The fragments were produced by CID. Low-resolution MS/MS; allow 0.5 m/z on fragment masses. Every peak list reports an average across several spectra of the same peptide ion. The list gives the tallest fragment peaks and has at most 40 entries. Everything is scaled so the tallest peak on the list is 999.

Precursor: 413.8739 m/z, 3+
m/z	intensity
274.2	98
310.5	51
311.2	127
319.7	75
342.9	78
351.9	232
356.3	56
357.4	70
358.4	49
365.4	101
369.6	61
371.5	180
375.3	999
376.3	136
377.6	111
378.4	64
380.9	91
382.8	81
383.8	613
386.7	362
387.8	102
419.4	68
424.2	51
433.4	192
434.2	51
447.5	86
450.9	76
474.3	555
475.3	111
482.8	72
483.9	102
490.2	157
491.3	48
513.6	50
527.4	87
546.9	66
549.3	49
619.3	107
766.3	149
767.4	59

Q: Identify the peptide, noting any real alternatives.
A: M[Oxidation]KVDEM[Oxidation]VTVR (confident)

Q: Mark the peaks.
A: 274.2 (y2); 311.2 (y5(2+)); 375.3 (y3 or b3); 383.8 (b6(2+)); 433.4 (y7(2+) or b7(2+)); 474.3 (y4); 475.3 (y4 13C); 482.8 (y8(2+)); 483.9 (b8(2+)); 490.2 (b4); 491.3 (b4 13C); 546.9 (y9(2+)); 619.3 (b5); 766.3 (b6); 767.4 (b6 13C)